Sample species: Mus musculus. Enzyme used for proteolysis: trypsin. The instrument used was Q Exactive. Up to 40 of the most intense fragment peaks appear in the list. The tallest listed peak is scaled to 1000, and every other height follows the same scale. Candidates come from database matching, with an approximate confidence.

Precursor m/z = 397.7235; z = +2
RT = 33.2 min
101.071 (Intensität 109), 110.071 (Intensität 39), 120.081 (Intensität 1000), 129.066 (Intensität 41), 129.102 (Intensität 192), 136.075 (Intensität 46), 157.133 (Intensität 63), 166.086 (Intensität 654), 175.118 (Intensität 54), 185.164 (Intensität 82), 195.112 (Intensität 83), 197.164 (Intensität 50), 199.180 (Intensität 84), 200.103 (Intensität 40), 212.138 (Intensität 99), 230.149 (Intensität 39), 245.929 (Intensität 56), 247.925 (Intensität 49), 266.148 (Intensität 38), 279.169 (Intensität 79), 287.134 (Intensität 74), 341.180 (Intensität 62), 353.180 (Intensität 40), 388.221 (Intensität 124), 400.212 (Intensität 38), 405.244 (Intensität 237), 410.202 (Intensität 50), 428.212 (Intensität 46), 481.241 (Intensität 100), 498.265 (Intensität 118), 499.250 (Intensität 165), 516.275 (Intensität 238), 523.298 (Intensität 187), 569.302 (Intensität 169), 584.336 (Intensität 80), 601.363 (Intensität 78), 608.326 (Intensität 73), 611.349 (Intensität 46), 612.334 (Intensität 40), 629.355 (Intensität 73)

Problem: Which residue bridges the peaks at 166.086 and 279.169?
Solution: Gap 113.083: leucine or isoleucine (L/I), residue mass 113.084.

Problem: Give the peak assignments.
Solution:
- 101.071: imm Q
- 120.081: imm F
- 166.086: y1
- 200.103: internal AQ
- 212.138: b2-H2O
- 230.149: b2
- 279.169: y2
- 287.134: internal SAQ
- 388.221: b4
- 498.265: b5-H2O
- 499.250: b5-NH3
- 516.275: b5
- 601.363: a6
- 611.349: b6-H2O
- 612.334: b6-NH3
- 629.355: b6

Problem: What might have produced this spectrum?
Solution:
1. KTSAQLF 95%